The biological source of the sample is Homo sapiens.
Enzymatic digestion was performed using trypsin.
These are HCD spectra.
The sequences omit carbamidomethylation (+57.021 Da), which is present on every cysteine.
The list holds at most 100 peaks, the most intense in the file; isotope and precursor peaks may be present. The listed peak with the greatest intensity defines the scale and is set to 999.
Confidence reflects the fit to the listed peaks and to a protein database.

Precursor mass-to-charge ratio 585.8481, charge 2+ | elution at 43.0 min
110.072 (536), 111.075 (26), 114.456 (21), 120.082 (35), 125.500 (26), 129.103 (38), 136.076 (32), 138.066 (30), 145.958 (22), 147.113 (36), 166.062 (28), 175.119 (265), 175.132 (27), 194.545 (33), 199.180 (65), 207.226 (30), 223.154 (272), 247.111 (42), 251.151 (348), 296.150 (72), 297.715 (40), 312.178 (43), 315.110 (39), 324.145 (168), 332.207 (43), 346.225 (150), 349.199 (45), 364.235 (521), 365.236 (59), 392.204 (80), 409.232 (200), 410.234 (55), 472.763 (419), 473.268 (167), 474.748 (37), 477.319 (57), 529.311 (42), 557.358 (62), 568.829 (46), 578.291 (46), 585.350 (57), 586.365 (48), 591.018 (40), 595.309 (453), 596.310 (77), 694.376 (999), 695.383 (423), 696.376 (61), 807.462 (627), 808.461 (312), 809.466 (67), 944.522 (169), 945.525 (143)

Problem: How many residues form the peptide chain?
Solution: Peptide length = 9 residues.

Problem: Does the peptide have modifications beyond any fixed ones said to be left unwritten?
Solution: No, none to report.

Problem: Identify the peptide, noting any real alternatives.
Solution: LLHIVWPHR, very strong, 99%

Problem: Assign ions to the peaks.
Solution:
| m/z | ion |
|---|---|
| 175.119 | y(1) +R |
| 312.178 | y(2) +H |
| 409.232 | y(3) +P |
| 595.309 | y(4) +W |
| 694.376 | y(5) +V |
| 807.462 | y(6) +I |
| 944.522 | y(7) +H |
| 472.763 | y(7)^2+ |
| 529.311 | y(8)^2+ +L |
| 364.235 | b(3) +LLH |
| 477.319 | b(4) +I |
| 392.204 | y(3)-NH3 |
| 346.225 | b(3)-H2O |
| 199.180 | a(2) |
| 223.154 | internal-LH-CO |
| 251.151 | internal-LH |
| 110.072 | imm H |
| 111.075 | imm H iso1 |
| 365.236 | b(3) iso1 |
| 410.234 | y(3) iso1 |
| 473.268 | y(7)^2+ iso1 |
| 596.310 | y(4) iso1 |
| 695.383 | y(5) iso1 |
| 808.461 | y(6) iso1 |
| 809.466 | y(6) iso2 |
| 945.525 | y(7) iso1 |

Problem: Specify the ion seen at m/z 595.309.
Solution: m/z 595.309 = y(4); the last 4 residues (WPHR), charge 1+.

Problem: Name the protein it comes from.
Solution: tRNA-queuosine alpha-mannosyltransferase (GTDC1, Q4AE62), residues 283 to 291.

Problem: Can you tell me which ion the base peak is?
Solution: The annotation at m/z 694.376 is y(5), which stands for the last 5 residues (VWPHR), charge 1+.

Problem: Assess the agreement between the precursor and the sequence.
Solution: Calculated m/z 585.8484 implies an error of -0.5 ppm.